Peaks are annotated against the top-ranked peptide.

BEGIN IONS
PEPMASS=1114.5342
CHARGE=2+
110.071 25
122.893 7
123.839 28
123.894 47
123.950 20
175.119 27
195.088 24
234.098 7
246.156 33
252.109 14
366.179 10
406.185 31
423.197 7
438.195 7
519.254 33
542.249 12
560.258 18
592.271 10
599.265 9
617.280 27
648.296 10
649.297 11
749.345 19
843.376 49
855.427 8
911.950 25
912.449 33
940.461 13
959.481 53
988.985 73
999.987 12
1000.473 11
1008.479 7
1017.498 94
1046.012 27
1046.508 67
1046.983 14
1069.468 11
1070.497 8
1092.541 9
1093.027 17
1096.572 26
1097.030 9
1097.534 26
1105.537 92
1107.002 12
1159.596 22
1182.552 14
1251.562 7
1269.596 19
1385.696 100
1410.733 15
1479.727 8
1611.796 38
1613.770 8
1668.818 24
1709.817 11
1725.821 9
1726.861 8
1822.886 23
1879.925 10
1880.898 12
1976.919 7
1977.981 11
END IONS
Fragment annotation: 110.071 is immonium H, 175.119 is y1, 195.088 is b2, 234.098 is b3-H2O, 246.156 is y2, 252.109 is b3, 366.179 is int PGPGG, 406.185 is b5, 519.254 is y5, 542.249 is b7-H2O, 560.258 is b7, 599.265 is b8-H2O, 617.280 is b8, 648.296 is y6, 749.345 is y7, 843.376 is b10, 911.950 is y18 2+, 912.449 is y18 2+ isotope, 940.461 is y19 2+, 959.481 is y9, 988.985 is y20 2+, 1017.498 is y21 2+, 1046.012 is y22 2+, 1046.508 is y10, 1069.468 is b12, 1105.537 is prec-H2O 2+, 1159.596 is y11, 1182.552 is b13, 1269.596 is b14, 1385.696 is y13, 1479.727 is b16, 1611.796 is y15, 1668.818 is y16, 1709.817 is b18, 1725.821 is y17, 1822.886 is y18, 1879.925 is y19
Proposed sequence: HGGPGPGGPEPELSPITEGSEAR
Chance of being right: 99%
Modified residues: none | Chemical formula: C94H146N28O35 | Theoretical neutral mass: 2227.0505 Da | Precursor mass error: +1.5 ppm | Share of listed intensity explained: 76% | Bonds covered: 17 of 22 | Protein: RelA-associated inhibitor (PPP1R13L, Q8WUF5) | Species: Homo sapiens | Residues the ladder does not order: P9-E10, P11-E12, P15-I16, G19-E21

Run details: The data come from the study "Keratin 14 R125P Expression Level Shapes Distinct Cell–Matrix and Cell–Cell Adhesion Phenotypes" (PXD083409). The origin of the sample is Homo sapiens. Experimental condition: material: integrin adhesion complexes from keratinocytes; time: 72 h culture; extract: DTBP-crosslinked integrin adhesion complex isolation, in-gel trypsin digestion. Proteolytic enzyme: trypsin. The instrument in this experiment was Q Exactive HF.